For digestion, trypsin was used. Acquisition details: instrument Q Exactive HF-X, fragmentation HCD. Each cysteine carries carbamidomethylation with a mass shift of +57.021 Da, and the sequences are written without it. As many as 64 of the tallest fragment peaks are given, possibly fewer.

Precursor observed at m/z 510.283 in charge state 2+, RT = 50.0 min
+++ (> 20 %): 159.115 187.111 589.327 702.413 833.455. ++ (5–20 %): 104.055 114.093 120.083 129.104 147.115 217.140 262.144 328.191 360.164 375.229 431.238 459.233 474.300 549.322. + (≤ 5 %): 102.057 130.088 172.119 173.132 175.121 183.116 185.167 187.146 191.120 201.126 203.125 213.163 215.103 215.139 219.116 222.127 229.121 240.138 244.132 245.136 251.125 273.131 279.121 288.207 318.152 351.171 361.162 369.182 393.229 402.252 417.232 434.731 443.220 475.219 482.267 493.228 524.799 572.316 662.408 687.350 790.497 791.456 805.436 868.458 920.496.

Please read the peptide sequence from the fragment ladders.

The uncharged mass of the precursor at m/z 510.283 (2+) is 1018.551 Da.

y series, reading in from the C-terminus, initial value water plus a proton (19.018):
y1 147.115: +128.097 = K
y2 262.144: +115.029 = D
y3 375.229: +113.085 = L/I
y4 474.300: +99.071 = V
y5 589.327: +115.027 = D
y6 702.413: +113.086 = L/I
y7 833.455: +131.042 = M
What is left from the last y ion to MH+: 186.10 = maybe S + V; order not shown

Take a proton (1.007) as the start and read the b series from the N-terminus:
b2 187.111: +186.104 = maybe S + V; order not shown
b3 318.152: +131.041 = M
b4 431.238: +113.086 = L/I

Putting the steps together: [186.104 Da]MLDVLDK. This is not a full sequence. L = Leu or Ile.

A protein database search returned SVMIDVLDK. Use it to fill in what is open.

186.104 Da is SV, whose residues add up to 186.100.
The peptide's calculated mass is 1018.537 Da.

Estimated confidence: 99%
Fragment annotation:
immonium M 104.055
y(1)-H2O 129.104
y(1)-NH3 130.088
y(1) 147.115
a(2) 159.115
int(VL-CO) 185.167
b(2) 187.111
int(ID-CO) 201.126
int(VL) 213.163
int(MI-CO) 217.140
int(ID) 229.121
y(2)-H2O 244.132
int(MI) 245.136
y(2) 262.144
b(3) 318.152
int(IDV) 328.191
int(MID) 360.164
y(3) 375.229
y(7)²⁺ 417.232
b(4) 431.238
int(DVLD) 443.220
int(VMID) 459.233
y(4) 474.300
y(5) 589.327
y(6) 702.413
y(7) 833.455